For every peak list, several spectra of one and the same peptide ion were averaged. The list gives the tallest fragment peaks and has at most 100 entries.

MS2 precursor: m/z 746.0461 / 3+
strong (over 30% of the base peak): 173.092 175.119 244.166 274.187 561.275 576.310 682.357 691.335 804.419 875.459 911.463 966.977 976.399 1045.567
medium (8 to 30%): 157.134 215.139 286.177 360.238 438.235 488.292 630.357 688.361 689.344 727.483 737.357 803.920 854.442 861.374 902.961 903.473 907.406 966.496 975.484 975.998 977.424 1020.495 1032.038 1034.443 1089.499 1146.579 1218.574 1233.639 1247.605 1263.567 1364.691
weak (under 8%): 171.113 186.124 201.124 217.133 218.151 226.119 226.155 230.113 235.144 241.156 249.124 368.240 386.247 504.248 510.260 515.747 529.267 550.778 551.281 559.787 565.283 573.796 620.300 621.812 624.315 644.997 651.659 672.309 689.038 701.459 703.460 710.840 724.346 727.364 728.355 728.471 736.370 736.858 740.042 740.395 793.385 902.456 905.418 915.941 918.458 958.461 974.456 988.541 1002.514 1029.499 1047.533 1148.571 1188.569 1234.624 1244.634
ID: TAIQNTGK(cm)MSTGLALDSEGKR - 99%
Mods: carboxymethylation on K8 | Calculated mass: 2235.1165 Da | Intensity explained: 40% | Cleavages seen: 13 of 20 | Order taken from the database: T1-A2, Q4-K8, S17-E18, G19-K20
Peaks accounted for: internal GL 171.113, b(2) 173.092, y(1) 175.119, internal GK 186.124, b(3) 286.177, y(3) 360.238, y(8)^2+ 438.235, b(5)-18 510.260, y(11)-17^2+ 565.283, y(11)^2+ 573.796, y(5) 576.310, y(6) 691.335, prec-18^3+ 740.042, y(7) 804.419, b(8)-18 854.442, y(8) 875.459, y(17)-18^2+ 902.961, y(17)-18^2+ isotope 903.473, b(19)-18^2+ 958.461, y(18)-18^2+ 966.977, y(18)^2+ 975.998, y(9) 988.541, y(10) 1045.567, y(12) 1233.639, y(12) isotope 1234.624, y(13) 1364.691

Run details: The sample is from Escherichia coli. Fragmentation by HCD.